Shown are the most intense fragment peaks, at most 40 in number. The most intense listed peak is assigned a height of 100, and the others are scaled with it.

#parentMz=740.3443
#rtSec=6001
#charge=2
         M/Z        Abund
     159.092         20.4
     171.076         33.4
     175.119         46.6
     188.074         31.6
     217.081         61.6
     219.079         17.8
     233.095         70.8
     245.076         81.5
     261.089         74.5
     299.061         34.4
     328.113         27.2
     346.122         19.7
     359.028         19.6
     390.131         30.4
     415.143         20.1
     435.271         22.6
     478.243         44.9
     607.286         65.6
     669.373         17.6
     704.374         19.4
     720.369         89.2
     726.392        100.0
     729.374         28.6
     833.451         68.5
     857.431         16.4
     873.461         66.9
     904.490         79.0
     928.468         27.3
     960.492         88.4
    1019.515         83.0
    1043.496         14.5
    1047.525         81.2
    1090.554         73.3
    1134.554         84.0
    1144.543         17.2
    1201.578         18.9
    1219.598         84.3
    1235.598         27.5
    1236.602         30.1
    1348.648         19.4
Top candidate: MEEADALIESLCR [99%]
PTMs: none | Formula: C60H102N16O23S2 | Residues the ladder does not order: S10-C12
Annotated peaks: 175.119 (y1), 478.243 (y4), 607.286 (y5), 720.369 (y6), 833.451 (y7), 904.490 (y8), 1019.515 (y9), 1090.554 (y10), 1219.598 (y11), 1348.648 (y12), 261.089 (b2), 390.131 (b3), 1201.578 (y11-H2O), 233.095 (a2), 217.081 (int. ES)
Likely co-fragmented peptide: DMGEMVTQGQTDAQYMFLR/3 at m/z 741.00, with 435.271 (y3), 729.374 (y5), 857.431 (y6), 928.468 (y7), 1043.496 (y8), 1144.543 (y9)

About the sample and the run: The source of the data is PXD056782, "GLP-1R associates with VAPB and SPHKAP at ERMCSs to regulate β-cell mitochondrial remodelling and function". This sample is of Rattus norvegicus origin. Peptides were generated by digestion with trypsin. MS instrument: Q Exactive | fragmentation: HCD.